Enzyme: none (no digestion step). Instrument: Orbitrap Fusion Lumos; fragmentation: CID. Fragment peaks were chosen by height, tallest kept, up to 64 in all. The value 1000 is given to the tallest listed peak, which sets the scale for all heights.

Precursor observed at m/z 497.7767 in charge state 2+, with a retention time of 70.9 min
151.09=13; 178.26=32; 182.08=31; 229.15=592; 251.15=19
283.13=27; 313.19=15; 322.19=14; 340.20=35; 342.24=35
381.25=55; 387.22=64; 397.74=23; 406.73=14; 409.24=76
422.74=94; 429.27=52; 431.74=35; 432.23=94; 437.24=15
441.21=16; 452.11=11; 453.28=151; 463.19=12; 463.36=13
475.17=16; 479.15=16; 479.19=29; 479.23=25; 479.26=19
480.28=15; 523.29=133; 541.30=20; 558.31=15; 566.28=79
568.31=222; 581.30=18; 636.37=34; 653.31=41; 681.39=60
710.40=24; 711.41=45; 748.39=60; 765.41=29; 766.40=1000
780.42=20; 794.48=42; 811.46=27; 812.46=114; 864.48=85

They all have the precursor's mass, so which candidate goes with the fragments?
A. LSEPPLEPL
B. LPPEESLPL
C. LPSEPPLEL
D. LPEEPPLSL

LPPEESLPL, labeled B. Totals of matched b and y ions: 2 for A, 8 for B, 0 for C and 2 for D.

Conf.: 0.99
Peak labels: y2 at 229.15, y3 at 342.24, a4 at 409.24, y4 at 429.27, b4 at 437.24, y5 at 558.31, b5 at 566.28, b6 at 653.31, b7-H2O at 748.39, b7 at 766.40
Likely interfering peptide: QALLDLHAL/2 at m/z 497.29, with b3 at 313.19, y3 at 340.20, y4 at 453.28, b5 at 541.30, y5 at 568.31, y6 at 681.39, y7 at 794.48